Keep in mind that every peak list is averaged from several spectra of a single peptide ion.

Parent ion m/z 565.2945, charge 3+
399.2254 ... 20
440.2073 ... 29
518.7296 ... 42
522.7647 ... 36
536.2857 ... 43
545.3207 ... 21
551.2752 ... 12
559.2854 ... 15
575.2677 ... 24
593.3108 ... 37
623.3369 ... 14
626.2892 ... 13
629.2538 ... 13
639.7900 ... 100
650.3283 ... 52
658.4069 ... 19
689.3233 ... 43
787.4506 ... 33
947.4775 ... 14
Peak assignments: 545.3207 is y5 | 658.4069 is y6 +L | 787.4506 is y7 +E | 947.4775 is y8 +C[Carbamidomethyl] | 522.7647 is y9^2+ +P | 551.2752 is y10^2+ +G | 399.2254 is b3 +RLE | 536.2857 is b4 +H | 593.3108 is b5 +G | 650.3283 is b6 +G | 518.7296 is b9^2+ +PC[Carbamidomethyl]E | 575.2677 is b10^2+ +L | 639.7900 is b11^2+ +E | 689.3233 is b12^2+ +V | 559.2854 is parent-H2O^3+ | 629.2538 is PC[Carbamidomethyl]ELE internal
Potential peptides:
* RLEHGGPC[Carbamidomethyl]ELEVLGK (almost certain, 99%)
PTMs: carbamidomethylation on C8
Chemical formula: C72H120N22O23S
Theoretical neutral mass: 1692.8617 Da
Bond coverage: 10 of 14
Order not shown by the fragments: R1-E3, L13-K15

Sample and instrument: The sample analysed here came from Zea mays. The technique used to fragment the peptides was CID.